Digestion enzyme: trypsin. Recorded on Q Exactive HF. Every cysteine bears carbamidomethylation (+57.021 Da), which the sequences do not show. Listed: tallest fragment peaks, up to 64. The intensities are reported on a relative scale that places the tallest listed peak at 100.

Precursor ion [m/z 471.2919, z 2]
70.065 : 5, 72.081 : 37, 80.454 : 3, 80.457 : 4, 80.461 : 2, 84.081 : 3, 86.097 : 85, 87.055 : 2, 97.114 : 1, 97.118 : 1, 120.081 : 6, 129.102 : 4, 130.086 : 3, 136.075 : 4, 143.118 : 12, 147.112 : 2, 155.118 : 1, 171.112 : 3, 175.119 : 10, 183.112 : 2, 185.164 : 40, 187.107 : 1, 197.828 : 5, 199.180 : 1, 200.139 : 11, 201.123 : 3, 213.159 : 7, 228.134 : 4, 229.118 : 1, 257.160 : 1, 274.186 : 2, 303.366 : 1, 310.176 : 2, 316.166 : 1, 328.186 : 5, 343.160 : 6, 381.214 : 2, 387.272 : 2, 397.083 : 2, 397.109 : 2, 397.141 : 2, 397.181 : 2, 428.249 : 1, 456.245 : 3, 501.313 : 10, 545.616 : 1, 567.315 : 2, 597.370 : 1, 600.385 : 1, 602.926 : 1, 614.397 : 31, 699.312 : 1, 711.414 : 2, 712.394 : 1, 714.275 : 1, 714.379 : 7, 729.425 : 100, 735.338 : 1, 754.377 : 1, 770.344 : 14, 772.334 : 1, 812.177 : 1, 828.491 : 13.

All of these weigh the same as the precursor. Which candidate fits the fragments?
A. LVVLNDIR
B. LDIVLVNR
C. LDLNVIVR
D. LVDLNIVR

Candidate D, LVDLNIVR. Number of matched b and y ions: 4 for A, 5 for B, 7 for C and 9 for D.

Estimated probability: 0.99
Fragment assignments:
72.081,immonium V
86.097,immonium L/I
87.055,immonium N
175.119,y1
185.164,a2
200.139,internal LN-CO
201.123,internal DL-CO
213.159,b2
228.134,internal LN
229.118,internal DL
257.160,y2-NH3
274.186,y2
310.176,b3-H2O
328.186,b3
343.160,internal DLN
387.272,y3
456.245,internal DLNI
501.313,y4
597.370,y5-NH3
614.397,y5
711.414,y6-H2O
712.394,y6-NH3
729.425,y6
828.491,y7